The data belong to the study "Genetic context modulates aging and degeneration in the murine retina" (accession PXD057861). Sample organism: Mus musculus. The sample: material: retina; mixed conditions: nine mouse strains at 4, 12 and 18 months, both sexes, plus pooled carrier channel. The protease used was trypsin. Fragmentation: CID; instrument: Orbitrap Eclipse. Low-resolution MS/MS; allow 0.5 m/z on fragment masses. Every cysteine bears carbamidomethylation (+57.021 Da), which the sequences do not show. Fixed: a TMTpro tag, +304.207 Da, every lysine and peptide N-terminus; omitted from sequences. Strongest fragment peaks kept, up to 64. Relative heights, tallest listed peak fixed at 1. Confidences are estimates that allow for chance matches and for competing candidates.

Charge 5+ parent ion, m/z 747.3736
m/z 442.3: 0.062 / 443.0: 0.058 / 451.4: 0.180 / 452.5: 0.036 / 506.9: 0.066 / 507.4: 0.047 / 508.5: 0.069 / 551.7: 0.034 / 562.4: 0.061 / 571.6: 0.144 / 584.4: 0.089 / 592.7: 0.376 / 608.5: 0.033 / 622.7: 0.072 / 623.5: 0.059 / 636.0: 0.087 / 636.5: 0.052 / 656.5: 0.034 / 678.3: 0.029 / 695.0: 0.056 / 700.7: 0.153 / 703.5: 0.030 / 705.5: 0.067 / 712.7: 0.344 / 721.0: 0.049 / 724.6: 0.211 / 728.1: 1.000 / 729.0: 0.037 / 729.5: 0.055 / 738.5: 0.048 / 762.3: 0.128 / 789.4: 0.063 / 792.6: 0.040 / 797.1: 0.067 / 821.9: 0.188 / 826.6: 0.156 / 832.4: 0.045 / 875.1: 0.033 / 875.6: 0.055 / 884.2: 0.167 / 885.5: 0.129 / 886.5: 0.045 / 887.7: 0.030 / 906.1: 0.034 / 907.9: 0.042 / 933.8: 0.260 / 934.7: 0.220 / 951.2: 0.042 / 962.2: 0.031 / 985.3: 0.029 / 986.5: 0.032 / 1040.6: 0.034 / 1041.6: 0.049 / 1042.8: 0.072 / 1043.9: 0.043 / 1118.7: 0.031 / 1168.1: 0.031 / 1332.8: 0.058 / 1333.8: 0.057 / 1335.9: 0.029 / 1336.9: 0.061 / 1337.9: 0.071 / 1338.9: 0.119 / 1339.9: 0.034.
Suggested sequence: ESDDKPEIEDVGS(+79.97)DEEEEEKK
Match probability: 90%
Could also be: -
Modified residues: phosphorylation on S13
Chemical formula: C130[13C]28H255N28[15N]8O63P
Calculated mass: 3731.8296 Da
Mass error: +0.5 ppm
Share of listed intensity explained: 47%
Organism: Mus musculus
What each peak is:
ion	m/z
y1+	451.4
y4++	571.6
y5++	636.0
y6++	700.7
y12++	1041.6
b5++	592.7
b8++	762.3
b9++	826.6
b10++	884.2
b11++	933.8
y10-H3PO4++	885.5
b15-H3PO4++	1118.7
parent-H3PO4^5	728.1
y1+ M+1	452.5